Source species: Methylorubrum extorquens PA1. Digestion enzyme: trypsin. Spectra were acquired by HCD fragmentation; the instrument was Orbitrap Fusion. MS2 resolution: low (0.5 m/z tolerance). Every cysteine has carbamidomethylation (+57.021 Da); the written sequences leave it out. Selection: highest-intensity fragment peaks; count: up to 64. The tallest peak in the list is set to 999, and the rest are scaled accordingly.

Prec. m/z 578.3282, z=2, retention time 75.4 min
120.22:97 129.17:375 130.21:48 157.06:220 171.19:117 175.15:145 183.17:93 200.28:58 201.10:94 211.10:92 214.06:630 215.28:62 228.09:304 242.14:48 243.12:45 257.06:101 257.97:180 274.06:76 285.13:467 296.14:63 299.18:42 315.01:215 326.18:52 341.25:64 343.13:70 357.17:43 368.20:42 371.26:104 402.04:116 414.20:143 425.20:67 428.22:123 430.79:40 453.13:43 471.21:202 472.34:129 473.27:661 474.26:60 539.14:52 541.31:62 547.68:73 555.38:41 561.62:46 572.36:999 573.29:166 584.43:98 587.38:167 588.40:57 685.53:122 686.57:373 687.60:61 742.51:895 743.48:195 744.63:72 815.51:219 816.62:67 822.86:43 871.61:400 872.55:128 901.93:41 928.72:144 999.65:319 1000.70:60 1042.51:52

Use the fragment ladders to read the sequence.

A precursor at m/z 578.3282 with charge 2+ means a neutral mass of 1154.642 Da.

y ladder, starting at 19.018 for water plus a proton, read from the C-terminus:
y1 175.15: +156.13 = R
y2 274.06: +98.91 = V
y4 473.27: +199.21 = a gap that fits A + K/Q (order open)
y5 572.36: +99.09 = V
y6 685.53: +113.17 = L/I
y7 742.51: +56.98 = G
y8 871.61: +129.10 = E
y? 999.65: +128.04 = a gap that fits K/Q, or A + G (order open)
From the last y ion to the intact peptide (MH+): 156.00 = a gap that fits R, or G + V (order open)

b ions: N-terminus first, starting mass one proton (1.007):
b? 157.06: +156.05 = a gap that fits R, or G + V (order open)
b? 214.06: +57.00 = G
b? 285.13: +71.07 = A
b? 414.20: +129.07 = E
b? 471.21: +57.01 = G
b? 584.43: +113.22 = L/I

Putting the steps together: {156.05}GAEGLV{199.21}VR. This is not a full sequence. Mass does not tell L from I, so L stands for either.

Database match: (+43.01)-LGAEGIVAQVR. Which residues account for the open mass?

(+43.01)-L accounts for the 156.05 gap (calc. 156.090).
AQ accounts for the 199.21 gap (calc. 199.096).
Whole peptide: calculated 1154.641 Da, measured 1154.642.

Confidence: 90%
Matched peaks:
- 129.17: a1
- 157.06: b1
- 175.15: y1
- 214.06: b2
- 257.06: a3 or y2-NH3
- 274.06: y2
- 285.13: b3
- 343.13: y6^2
- 414.20: b4
- 453.13: b5-H2O
- 471.21: b5
- 473.27: y4
- 474.26: y4 M+1
- 555.38: y5-NH3
- 572.36: y5
- 573.29: y5 M+1
- 584.43: b6
- 685.53: y6
- 742.51: y7
- 743.48: y7 M+1
- 871.61: y8
- 872.55: y8 M+1
- 999.65: y10
- 1000.70: y10 M+1